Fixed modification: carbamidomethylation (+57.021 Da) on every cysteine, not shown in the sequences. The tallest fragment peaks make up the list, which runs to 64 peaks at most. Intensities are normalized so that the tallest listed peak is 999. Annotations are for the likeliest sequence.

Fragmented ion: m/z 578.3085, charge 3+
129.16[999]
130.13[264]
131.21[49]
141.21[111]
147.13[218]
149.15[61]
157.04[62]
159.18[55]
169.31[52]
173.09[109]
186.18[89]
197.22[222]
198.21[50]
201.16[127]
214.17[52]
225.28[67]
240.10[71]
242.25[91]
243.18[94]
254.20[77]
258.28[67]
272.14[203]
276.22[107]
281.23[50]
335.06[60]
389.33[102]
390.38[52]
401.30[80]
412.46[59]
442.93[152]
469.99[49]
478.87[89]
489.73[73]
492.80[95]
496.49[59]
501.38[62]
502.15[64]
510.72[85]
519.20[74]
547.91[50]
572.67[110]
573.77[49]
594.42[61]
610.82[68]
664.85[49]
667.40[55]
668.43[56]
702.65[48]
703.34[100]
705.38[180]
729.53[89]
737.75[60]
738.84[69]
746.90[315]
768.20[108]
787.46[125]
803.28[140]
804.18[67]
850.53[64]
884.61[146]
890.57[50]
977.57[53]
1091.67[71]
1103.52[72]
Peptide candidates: unidentified

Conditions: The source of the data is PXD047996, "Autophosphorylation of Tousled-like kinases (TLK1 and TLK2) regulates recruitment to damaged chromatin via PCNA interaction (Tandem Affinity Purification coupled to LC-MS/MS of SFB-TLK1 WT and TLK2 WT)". Source organism: Homo sapiens. Experimental condition: strain: HEK293T; material: cell lysate, soluble fraction; genotype: overexpression of SFB-tagged TLK2 wild type; treatment: bait SFB-TLK2; time: 24 hours after transfection; medium: DMEM with 10% fetal bovine serum; extract: tandem affinity purification (streptavidin, S-protein). The instrument used was Orbitrap Fusion. Fragments were measured at unit resolution, so match them within 0.5 m/z.